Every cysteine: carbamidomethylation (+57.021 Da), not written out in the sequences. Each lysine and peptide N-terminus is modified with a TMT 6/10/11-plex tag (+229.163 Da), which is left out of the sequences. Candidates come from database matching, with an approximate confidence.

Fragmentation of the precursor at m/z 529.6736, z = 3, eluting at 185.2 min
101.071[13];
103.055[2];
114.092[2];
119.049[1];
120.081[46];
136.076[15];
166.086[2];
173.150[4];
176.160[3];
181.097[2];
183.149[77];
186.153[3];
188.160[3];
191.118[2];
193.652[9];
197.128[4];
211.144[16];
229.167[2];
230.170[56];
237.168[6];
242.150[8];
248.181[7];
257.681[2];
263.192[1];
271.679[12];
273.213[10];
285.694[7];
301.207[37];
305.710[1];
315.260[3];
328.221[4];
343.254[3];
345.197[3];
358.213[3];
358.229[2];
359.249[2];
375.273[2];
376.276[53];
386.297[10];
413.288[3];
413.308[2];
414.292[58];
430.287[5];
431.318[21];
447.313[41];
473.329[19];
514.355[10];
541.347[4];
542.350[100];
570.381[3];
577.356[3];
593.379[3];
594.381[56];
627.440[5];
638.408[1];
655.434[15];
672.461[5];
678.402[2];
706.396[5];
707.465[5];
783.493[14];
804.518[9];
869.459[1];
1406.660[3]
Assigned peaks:
* 101.071 = immonium Q
* 120.081 = immonium F
* 183.149 = internal-PI-CO
* 211.144 = internal-PI
* 230.170 = tag ion
* 242.150 = internal-IQ
* 273.213 = a1
* 301.207 = b1
* 358.213 = internal-PIF
* 359.249 = y1-NH3
* 376.276 = y1
* 386.297 = a2
* 414.292 = b2
* 430.287 = y2-NH3
* 447.313 = y2
* 514.355 = a3
* 542.350 = b3
* 577.356 = y3-NH3
* 594.381 = y3
* 627.440 = a4
* 638.408 = b4-NH3
* 655.434 = b4
* 707.465 = y4
* 783.493 = b5
* 804.518 = y5
Rank 1: AIQLQPIFAK
Match probability: 99%
Mods: only the fixed ones; Elemental formula: C70[13C]8H129N15[15N]2O17; Calculated monoisotopic mass: 1585.9961 Da; Mass error: +1.8 ppm; Explained intensity: 78%; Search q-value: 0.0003

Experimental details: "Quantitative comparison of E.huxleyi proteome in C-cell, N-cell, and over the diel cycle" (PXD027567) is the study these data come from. The material is from Emiliania huxleyi. Proteins were subjected to digestion with trypsin. Fragmentation was carried out by HCD, with Q Exactive HF as the instrument.